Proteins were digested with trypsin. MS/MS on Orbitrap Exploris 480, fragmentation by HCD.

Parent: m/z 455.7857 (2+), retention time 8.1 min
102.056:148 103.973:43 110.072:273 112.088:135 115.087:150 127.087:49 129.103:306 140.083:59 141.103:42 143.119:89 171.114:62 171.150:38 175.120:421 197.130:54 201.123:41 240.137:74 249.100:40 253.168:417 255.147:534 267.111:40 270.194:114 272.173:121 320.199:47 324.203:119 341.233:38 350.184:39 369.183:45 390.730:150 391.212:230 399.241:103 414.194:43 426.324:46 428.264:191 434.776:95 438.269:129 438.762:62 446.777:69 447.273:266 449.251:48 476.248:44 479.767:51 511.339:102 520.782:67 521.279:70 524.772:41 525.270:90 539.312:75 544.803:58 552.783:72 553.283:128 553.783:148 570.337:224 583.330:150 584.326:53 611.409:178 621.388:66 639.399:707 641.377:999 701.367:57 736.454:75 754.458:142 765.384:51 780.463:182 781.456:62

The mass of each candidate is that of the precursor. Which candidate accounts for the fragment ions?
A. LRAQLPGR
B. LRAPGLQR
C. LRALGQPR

Result: C, LRALGQPR.

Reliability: 0.99
Interpreted peaks:
y1	175.120
y2	272.173
y5	570.337
y6	641.377
y7^2	399.241
b2	270.194
b3	341.233
b5	511.339
b6	639.399
b6^2	320.199
b7	736.454
y2-NH3	255.147
y7-NH3	780.463
y7-NH3^2	390.730
b2-NH3	253.168
b3-NH3	324.203
b6-H2O	621.388
precursor-H2O^2	446.777
precursor-NH3^2	447.273
internal LG-CO	143.119
internal LG	171.114
R-NH3 immonium	112.088